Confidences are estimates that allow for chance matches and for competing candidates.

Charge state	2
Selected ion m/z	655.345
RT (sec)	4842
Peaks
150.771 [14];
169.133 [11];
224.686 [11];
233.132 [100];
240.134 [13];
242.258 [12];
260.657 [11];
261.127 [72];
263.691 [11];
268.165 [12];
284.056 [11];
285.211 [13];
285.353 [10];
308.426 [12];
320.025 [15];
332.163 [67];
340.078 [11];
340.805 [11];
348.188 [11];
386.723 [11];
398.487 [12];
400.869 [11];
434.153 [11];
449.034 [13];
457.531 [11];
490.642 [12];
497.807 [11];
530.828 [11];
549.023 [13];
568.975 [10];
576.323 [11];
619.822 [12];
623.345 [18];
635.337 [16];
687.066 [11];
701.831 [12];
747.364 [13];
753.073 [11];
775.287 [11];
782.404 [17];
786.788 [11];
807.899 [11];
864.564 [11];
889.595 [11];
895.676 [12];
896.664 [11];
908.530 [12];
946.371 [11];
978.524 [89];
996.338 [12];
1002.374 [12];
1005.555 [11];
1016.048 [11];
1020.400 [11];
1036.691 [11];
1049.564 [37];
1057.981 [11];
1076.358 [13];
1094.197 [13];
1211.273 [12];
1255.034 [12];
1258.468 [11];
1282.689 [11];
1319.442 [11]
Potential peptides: {"M[Oxidation]IAPVFSSLSNK": "90%"}
Mods: oxidation on M1 | Chemical formula: C58H96N14O18S | Protein match: Thioredoxin o (TRXo, Q84XS0) | Organism: Chlamydomonas reinhardtii | Residues whose order the peaks leave open: M1-I2, P4-V5, S7-L9, S10-K12
Labelled peaks:
mz,ion
348.19,y3
635.34,y6
782.40,y7
978.52,y9
1049.56,y10
261.13,b2
332.16,b3
268.17,b3-CH4SO
233.13,a2
623.35,prec-CH4SO²⁺

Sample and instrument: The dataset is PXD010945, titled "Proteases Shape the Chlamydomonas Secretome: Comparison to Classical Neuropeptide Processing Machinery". Organism: Chlamydomonas reinhardtii. Sample details: material: soluble secretome of mating gametes; extract: SDS-PAGE gel slice, tryptic digest. Proteins were cut into peptides with trypsin. What were the spectra measured on? Orbitrap Fusion.